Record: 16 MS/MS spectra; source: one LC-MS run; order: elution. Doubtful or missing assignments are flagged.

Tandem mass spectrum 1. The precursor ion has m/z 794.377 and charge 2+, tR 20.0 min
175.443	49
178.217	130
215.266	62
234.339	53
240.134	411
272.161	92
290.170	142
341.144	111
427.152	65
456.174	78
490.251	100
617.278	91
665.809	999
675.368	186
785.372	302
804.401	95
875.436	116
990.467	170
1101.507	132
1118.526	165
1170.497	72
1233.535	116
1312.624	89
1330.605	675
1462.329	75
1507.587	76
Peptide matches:
#1 EKPDQDAEGKAEE(me)K	0.85
Protein match: Brain acid soluble protein 1 (BASP1, P80723)
Neutral mass: 1586.739 Da
Labelled peaks:
290.170 y2
490.251 y4
675.368 y6
804.401 y7
875.436 y8
990.467 y9
1118.526 y10
1233.535 y11
617.278 y11(2+)
1330.605 y12
665.809 y12(2+)
272.161 y2-H2O
1101.507 y10-NH3
1312.624 y12-H2O
240.134 b2-H2O
785.372 p-H2O(2+)
341.144 int. PDQ
456.174 int. PDQD

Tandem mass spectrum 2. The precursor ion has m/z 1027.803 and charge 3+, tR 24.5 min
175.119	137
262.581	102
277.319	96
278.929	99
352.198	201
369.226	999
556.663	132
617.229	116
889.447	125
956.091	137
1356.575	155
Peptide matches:
#1 TLHTEDTDHQHTASHGEEEALKEDPPR as its M+1 isotope	0.60
Neutral mass: 3080.387 Da (M+1 peak)
Labelled peaks:
175.119 y1
369.226 y3
956.091 y25(3+)
352.198 b3
1356.575 b24(2+)

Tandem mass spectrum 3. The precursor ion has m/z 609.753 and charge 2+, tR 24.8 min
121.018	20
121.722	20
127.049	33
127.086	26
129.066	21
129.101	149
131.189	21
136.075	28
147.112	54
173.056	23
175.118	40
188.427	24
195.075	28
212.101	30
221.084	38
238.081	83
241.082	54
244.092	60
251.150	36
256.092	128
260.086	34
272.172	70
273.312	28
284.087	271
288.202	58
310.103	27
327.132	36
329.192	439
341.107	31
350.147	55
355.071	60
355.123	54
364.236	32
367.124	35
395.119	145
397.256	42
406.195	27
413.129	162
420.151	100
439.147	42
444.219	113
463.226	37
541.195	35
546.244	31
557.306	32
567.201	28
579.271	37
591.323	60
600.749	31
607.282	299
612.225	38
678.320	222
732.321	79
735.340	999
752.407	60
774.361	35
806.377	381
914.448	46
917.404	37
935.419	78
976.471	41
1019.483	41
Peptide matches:
#1 DGE(-h2o)EAGAYDGPR	0.50
#2 D(-h2o)GEEAGAYDGPR	0.40
Same sequence; the site is what is uncertain.
Protein match: Protein disulfide-isomerase A3 (PDIA3, P30101)
Neutral mass: 1217.491 Da
Labelled peaks (top candidate):
175.118 y1
272.172 y2
329.192 y3
444.219 y4
607.282 y5
678.320 y6
735.340 y7
806.377 y8
935.419 y9
173.056 b2
284.087 b3
413.129 b4
612.225 b7
917.404 y9-H2O
395.119 b4-H2O
256.092 a3
600.749 p-H2O(2+)
129.066 int. AG
241.082 int. E(-h2o)E
136.075 immonium Y

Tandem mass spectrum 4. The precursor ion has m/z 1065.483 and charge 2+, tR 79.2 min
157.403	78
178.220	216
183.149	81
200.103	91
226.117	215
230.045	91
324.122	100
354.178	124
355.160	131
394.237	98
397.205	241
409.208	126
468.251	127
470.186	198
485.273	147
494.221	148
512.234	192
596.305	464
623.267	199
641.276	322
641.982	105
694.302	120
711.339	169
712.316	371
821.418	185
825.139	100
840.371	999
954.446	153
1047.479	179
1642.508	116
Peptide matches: unidentified
Neutral mass: 2128.951 Da

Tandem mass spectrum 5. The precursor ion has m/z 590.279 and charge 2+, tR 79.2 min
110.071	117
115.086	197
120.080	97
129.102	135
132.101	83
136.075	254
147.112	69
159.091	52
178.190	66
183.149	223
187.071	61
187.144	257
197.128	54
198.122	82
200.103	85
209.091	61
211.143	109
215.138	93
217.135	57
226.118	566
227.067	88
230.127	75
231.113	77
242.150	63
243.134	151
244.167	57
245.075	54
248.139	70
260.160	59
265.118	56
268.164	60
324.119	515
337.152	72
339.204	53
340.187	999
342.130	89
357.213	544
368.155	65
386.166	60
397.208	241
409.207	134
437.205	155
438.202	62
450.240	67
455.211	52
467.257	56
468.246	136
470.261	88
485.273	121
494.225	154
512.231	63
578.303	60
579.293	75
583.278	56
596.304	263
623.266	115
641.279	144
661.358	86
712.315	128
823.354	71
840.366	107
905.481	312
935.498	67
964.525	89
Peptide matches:
#1 EDPLGEAQ(-nh3)PQI	0.75
Neutral mass: 1178.543 Da
Labelled peaks:
132.101 y1
260.160 y2
357.213 y3
468.246 y4
935.498 y9
245.075 b2
342.130 b3
455.211 b4
512.231 b5
641.279 b6
712.315 b7
823.354 b8
242.150 y2-H2O
243.134 y2-NH3
339.204 y3-H2O
340.187 y3-NH3
227.067 b2-H2O
324.119 b3-H2O
437.205 b4-H2O
494.225 b5-H2O
623.266 b6-H2O
183.149 int. PL-CO
187.071 int. GE
198.122 int. PQ-CO
209.091 int. Q(-nh3)P
211.143 int. PL
226.118 int. PQ
268.164 int. PLG
337.152 int. Q(-nh3)PQ
397.208 int. PLGE

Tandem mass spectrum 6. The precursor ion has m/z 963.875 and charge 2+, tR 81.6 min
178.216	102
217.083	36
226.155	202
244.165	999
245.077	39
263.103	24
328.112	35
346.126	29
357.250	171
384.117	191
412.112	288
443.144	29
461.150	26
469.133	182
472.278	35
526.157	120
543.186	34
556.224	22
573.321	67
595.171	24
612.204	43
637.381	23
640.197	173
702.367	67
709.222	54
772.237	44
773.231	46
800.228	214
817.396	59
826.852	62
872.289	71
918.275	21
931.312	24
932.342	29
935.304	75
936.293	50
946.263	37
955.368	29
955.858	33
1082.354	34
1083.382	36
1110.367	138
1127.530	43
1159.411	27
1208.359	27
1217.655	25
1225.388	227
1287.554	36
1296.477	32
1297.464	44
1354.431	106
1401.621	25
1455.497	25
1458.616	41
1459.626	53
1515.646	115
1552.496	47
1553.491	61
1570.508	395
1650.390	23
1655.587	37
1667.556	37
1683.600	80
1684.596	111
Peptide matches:
#1 C(pyrocam)MHGGNC(cam)YFDETDLPK	0.75
Neutral mass: 1925.735 Da
Labelled peaks:
244.165 y2
357.250 y3
472.278 y4
573.321 y5
702.367 y6
817.396 y7
1127.530 y9
1287.554 y10
1458.616 y12
1515.646 y13
826.852 y14(2+)
412.112 b3
469.133 b4
526.157 b5
640.197 b6
800.228 b7
1110.367 b9
1225.388 b10
1354.431 b11
1455.497 b12
1570.508 b13
1683.600 b14
226.155 y2-H2O
946.263 b8-NH3
1208.359 b10-NH3
1552.496 b13-H2O
1553.491 b13-NH3
384.117 a3
612.204 a6
772.237 a7
1655.587 a14
955.368 p-NH3(2+)
217.083 int. TD
245.077 int. DE
263.103 int. FD
328.112 int. DET-H2O
346.126 int. DET
461.150 int. DETD
1459.626 y12 isotope
1684.596 b14 isotope

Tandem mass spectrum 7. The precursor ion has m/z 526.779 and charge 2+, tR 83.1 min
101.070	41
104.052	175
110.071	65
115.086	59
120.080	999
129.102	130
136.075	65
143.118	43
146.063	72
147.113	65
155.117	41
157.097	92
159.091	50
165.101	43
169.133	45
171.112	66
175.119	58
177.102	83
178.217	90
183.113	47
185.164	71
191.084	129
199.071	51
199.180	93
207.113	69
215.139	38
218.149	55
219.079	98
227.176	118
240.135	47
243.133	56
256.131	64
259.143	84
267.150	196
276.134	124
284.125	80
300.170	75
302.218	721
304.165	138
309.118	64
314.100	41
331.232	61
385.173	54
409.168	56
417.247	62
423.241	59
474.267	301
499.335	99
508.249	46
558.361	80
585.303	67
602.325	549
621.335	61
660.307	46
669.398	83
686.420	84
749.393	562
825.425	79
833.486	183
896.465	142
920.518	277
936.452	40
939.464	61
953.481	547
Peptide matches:
#1 VGFFQGDIR(me)	0.55
#2 VGFFQGD(me)IR	0.15
Same sequence; the site is what is uncertain.
Neutral mass: 1051.543 Da
Labelled peaks (top candidate):
302.218 y2
417.247 y3
474.267 y4
602.325 y5
749.393 y6
896.465 y7
953.481 y8
157.097 b2
304.165 b3
585.303 y5-NH3
936.452 y8-NH3
129.102 a2
276.134 int. FQ
101.070 immonium Q
120.080 immonium F

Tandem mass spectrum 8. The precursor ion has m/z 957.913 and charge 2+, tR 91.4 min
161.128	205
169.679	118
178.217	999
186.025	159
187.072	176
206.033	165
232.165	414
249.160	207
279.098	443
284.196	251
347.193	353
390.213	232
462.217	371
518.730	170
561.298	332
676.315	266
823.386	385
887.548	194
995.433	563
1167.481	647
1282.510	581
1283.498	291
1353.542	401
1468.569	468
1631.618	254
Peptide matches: not identified
Neutral mass: 1913.811 Da

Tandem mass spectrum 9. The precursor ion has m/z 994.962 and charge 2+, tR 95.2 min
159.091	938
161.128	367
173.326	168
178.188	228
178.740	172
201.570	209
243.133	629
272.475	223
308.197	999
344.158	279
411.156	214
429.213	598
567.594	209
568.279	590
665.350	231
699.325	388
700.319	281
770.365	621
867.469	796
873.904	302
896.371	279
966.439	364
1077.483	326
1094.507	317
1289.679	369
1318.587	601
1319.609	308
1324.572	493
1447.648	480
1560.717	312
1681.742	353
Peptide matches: unknown
Neutral mass: 1987.909 Da

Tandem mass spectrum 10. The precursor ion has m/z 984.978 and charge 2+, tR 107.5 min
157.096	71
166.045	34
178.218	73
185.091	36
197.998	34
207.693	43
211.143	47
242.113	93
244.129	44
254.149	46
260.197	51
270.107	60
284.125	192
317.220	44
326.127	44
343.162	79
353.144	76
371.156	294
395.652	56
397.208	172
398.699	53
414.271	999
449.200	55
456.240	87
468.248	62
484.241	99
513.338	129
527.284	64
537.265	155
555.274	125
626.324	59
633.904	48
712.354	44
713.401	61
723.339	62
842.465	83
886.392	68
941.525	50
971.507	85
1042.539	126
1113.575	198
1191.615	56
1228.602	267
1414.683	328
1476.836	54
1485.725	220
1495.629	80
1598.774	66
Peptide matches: none found
Neutral mass: 1967.941 Da

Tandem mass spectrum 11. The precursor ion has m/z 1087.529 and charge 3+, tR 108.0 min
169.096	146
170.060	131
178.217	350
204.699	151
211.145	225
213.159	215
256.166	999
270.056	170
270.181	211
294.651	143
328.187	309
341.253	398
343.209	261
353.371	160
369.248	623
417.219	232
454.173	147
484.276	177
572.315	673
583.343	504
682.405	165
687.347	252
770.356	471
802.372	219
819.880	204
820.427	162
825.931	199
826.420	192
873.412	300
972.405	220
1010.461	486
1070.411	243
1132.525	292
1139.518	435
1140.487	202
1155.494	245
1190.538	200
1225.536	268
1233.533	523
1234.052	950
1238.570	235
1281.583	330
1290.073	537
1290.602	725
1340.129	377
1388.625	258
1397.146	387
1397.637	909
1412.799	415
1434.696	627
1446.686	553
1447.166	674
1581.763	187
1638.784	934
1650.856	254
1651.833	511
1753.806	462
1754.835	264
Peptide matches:
#1 VGVIVDVLSDTASNHN(deam)GFPVVEHADDTQPAR	0.95
Protein match: H(+)/Cl(-) exchange transporter 7 (CLCN7, P51798)
Neutral mass: 3259.565 Da
Labelled peaks:
343.209 y3
572.315 y5
687.347 y6
802.372 y7
873.412 y8
1010.461 y9
1139.518 y10
1238.570 y11
1434.696 y13
1581.763 y14
1638.784 y15
1753.806 y16
1132.525 y21(2+)
1233.533 y23(2+)
1290.073 y24(2+)
1397.146 y26(2+)
1446.686 y27(2+)
256.166 b3
369.248 b4
583.343 b6
682.405 b7
1281.583 y24-NH3(2+)
1388.625 y26-NH3(2+)
341.253 a4
169.096 int. PA
213.159 int. VI
270.181 int. GVI
328.187 int. IVD
1397.637 y26(2+) isotope

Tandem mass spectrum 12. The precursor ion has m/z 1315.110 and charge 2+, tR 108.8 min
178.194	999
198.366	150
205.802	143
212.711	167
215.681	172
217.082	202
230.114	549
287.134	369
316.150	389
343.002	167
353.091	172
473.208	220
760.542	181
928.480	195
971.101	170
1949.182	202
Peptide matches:
#1 SEVFYPGETVVHGPGEATAVEWGPN	0.60
Neutral mass: 2628.205 Da
Labelled peaks:
230.114 y2
287.134 y3
473.208 y4
217.082 b2
316.150 b3

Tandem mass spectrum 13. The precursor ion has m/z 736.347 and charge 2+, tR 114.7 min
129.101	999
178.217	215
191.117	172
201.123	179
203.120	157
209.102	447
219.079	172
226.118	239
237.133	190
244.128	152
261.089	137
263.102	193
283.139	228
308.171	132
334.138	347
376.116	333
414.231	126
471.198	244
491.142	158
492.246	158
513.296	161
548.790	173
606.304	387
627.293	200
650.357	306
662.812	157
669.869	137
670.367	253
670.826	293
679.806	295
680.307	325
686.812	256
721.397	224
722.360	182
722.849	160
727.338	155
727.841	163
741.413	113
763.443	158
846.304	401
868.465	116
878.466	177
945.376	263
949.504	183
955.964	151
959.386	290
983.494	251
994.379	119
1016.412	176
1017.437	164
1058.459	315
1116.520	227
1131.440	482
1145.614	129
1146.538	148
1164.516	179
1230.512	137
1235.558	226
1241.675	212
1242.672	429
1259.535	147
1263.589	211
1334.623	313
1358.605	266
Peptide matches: no confident match
Neutral mass: 1470.679 Da

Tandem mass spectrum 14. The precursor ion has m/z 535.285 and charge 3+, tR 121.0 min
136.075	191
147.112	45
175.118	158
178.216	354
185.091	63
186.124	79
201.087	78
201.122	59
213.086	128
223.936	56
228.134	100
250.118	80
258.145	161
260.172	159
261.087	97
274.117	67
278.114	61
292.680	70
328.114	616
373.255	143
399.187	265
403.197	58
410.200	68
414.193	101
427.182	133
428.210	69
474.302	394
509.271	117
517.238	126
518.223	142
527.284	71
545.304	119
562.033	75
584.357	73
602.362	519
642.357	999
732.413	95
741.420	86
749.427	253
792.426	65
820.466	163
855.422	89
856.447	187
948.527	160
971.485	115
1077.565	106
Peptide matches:
#1 EAINVEQAFQTIAR(me)	0.45
Neutral mass: 1602.833 Da
Labelled peaks:
260.172 y2
373.255 y3
474.302 y4
602.362 y5
749.427 y6
820.466 y7
948.527 y8
1077.565 y9
201.087 b2
428.210 b4
527.284 b5
855.422 b8
584.357 y5-H2O
292.680 y5-H2O(2+)
410.200 b4-H2O
509.271 b5-H2O

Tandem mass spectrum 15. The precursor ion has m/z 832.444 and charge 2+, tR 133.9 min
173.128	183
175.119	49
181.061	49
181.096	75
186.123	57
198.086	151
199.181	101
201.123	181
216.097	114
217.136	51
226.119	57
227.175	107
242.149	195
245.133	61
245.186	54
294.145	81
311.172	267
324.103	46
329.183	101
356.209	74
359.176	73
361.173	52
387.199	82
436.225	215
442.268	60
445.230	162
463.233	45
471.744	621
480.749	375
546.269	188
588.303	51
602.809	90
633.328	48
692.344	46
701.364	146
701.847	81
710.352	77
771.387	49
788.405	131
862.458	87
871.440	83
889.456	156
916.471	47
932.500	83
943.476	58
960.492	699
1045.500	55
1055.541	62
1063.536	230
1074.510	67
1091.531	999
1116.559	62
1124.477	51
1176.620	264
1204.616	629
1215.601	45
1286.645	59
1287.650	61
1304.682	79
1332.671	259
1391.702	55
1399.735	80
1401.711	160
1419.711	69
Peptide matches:
#1 QARPTYATAMLQSLL	0.99
Protein match: Unconventional myosin-VI (MYO6, Q9UM54)
Neutral mass: 1662.873 Da
Labelled peaks:
245.186 y2
788.405 b7
889.456 b8
445.230 b8(2+)
960.492 b9
480.749 b9(2+)
1091.531 b10
546.269 b10(2+)
1204.616 b11
602.809 b11(2+)
1332.671 b12
1419.711 b13
710.352 b13(2+)
227.175 y2-H2O
442.268 y4-H2O
771.387 b7-NH3
871.440 b8-H2O
471.744 b9-H2O(2+)
1074.510 b10-NH3
701.847 b13-NH3(2+)
932.500 a9
1063.536 a10
1176.620 a11
1304.682 a12
1391.702 a13
173.128 int. SL-CO
198.086 int. QS-H2O
201.123 int. SL
216.097 int. QS
217.136 int. ML-CO
242.149 int. LQ
245.133 int. ML
311.172 int. LQS-H2O
329.183 int. LQS

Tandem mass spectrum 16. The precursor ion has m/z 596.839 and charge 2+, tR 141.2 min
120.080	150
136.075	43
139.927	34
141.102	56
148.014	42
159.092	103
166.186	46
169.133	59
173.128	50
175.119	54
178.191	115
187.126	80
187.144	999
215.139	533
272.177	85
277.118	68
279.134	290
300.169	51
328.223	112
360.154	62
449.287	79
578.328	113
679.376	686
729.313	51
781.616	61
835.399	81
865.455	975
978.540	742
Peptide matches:
#1 TLLWTE(me)LFR	0.60
#2 TLLWTELFR(me)	0.20
Same sequence; the site is what is uncertain.
Neutral mass: 1191.663 Da
Labelled peaks (top candidate):
175.119 y1
578.328 y4
679.376 y5
865.455 y6
978.540 y7
215.139 b2
328.223 b3
187.144 a2
272.177 int. LW-CO
300.169 int. LW
120.080 immonium F
159.092 immonium W

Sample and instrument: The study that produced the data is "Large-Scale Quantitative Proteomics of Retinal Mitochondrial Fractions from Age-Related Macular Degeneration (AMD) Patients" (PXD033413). The sample is from Homo sapiens. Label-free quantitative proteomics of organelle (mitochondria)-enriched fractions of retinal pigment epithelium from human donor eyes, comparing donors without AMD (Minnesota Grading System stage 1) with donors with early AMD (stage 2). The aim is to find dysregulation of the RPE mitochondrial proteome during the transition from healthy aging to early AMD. Sample details: material: retinal pigment epithelium, organelle-enriched fraction; clinical group: no AMD (Minnesota Grading System stage 1). Cleavage enzyme: trypsin. Instrument used: Orbitrap Fusion Lumos.